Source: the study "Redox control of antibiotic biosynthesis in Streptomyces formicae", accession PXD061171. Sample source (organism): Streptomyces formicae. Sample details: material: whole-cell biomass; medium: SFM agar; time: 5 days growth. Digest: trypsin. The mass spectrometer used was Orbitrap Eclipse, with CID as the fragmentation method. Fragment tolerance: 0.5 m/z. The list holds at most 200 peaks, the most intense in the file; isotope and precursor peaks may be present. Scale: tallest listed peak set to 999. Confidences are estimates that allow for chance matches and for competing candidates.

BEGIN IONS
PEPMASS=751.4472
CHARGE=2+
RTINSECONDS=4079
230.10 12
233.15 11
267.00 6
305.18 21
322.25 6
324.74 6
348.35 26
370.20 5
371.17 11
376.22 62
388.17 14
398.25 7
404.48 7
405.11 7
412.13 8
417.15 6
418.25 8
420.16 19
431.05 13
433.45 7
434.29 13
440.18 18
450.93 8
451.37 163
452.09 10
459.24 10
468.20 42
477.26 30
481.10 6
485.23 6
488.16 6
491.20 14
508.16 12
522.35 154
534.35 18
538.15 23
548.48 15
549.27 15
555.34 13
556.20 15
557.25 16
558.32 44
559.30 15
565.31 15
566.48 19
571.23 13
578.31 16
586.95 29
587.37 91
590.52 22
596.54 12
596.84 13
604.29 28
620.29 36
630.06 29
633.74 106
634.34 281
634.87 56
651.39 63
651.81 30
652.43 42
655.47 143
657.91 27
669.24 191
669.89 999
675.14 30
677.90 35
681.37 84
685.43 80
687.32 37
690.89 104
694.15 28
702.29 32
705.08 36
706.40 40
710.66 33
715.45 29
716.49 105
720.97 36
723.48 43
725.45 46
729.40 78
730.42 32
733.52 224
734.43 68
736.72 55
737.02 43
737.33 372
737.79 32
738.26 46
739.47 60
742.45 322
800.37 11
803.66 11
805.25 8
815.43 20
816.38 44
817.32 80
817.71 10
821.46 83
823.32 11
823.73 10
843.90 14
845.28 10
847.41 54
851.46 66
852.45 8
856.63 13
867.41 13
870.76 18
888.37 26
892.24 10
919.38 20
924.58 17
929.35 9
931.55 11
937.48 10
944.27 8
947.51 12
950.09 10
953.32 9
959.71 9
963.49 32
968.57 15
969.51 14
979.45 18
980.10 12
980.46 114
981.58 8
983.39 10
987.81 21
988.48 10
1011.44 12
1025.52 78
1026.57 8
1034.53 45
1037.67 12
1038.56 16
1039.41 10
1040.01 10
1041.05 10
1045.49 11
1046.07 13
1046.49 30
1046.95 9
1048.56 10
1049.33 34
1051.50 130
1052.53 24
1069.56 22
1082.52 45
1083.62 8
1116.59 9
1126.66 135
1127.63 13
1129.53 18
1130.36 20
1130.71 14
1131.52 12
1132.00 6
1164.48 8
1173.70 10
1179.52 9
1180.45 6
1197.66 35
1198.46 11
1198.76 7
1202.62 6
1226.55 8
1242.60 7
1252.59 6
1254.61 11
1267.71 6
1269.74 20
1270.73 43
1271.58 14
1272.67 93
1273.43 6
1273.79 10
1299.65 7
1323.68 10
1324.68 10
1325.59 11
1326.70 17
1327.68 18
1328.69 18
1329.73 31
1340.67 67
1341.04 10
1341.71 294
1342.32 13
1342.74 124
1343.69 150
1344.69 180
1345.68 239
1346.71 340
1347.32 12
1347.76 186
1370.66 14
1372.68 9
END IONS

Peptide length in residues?
A total of 9 residues.

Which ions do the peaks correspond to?
y1 451.37 | y2 522.35 | y3 651.39 | y5 821.46 | y7 1025.52 | y8 1126.66 | b1 376.22 | b2 477.26 | b4 681.37 | b6 851.46 | b7 980.46 | b8 1051.50 | y3-NH3 634.34 | a1 348.35 | precursor-H2O 2+ 742.45 | b6 13C 852.45 | b7 13C 981.58 | y7 13C 1026.57 | b8 13C 1052.53 | y8 13C 1127.63

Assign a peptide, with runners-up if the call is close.
(tmtpro)-ATGFGLEAK(tmtpro)
Estimated confidence: 0.99

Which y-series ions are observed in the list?
y1, y2, y3, y5, y7 and y8.